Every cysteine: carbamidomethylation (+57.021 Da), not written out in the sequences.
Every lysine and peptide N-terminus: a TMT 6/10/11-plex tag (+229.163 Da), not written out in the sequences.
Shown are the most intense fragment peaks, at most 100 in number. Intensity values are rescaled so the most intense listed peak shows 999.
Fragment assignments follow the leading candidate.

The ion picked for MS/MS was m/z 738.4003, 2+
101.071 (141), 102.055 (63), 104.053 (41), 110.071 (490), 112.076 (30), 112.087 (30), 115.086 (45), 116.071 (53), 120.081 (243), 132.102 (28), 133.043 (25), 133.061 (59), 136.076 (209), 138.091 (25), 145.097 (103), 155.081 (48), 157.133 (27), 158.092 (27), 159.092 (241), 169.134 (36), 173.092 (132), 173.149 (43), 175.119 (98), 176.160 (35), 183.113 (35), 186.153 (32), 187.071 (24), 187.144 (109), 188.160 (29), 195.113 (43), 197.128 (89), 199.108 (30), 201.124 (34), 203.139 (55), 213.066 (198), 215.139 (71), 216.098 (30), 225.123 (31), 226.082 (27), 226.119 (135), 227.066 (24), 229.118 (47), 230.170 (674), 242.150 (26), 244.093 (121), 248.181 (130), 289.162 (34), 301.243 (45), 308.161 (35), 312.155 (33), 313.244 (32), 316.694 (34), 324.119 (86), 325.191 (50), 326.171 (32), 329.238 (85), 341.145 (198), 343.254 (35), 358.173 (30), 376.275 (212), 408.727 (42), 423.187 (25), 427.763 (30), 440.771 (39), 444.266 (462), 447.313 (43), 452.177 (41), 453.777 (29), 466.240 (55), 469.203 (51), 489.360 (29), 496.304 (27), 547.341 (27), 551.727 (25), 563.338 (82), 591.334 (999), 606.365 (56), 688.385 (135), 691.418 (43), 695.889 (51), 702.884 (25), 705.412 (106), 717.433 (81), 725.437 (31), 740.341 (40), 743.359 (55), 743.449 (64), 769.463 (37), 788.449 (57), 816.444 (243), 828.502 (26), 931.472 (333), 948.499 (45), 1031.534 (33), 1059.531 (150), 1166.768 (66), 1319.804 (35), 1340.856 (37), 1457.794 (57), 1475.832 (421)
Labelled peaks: 101.071 imm Q, 120.081 imm F, 132.102 y1, 203.139 y2, 230.170 cleaved tag, 301.243 a1, 329.238 b1, 341.145 internal PQD, 444.266 b2, 469.203 internal PQDQ, 563.338 a3, 591.334 b3, 688.385 b4, 788.449 a5, 816.444 b5, 931.472 b6, 1031.534 a7, 1059.531 b7
Match: VDFPQDQLTAL
Confidence: very high, 99%
Mods: only the fixed ones; Precursor mass error: -0.7 ppm; Backbone bonds with an ion: 9 of 10; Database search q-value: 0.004; Source protein: Malate dehydrogenase, mitochondrial (MDH2, P40926); Position in protein: 216-226; Taxon: Homo sapiens; Observed mass: 1474.786 Da; Cleavage: one end was not made by the enzyme; Residues the ladder does not order: L8-T9

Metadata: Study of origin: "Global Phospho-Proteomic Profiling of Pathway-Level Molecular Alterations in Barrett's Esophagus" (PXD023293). Sample origin: Homo sapiens. Sample conditions: material: esophageal biopsy; multiplexed: Barrett's esophagus, paired adjacent normal and non-Barrett's control biopsies. Protease: trypsin. MS used: Q Exactive HF-X. Fragments with a clear isotope pattern were recalculated as singly charged ions.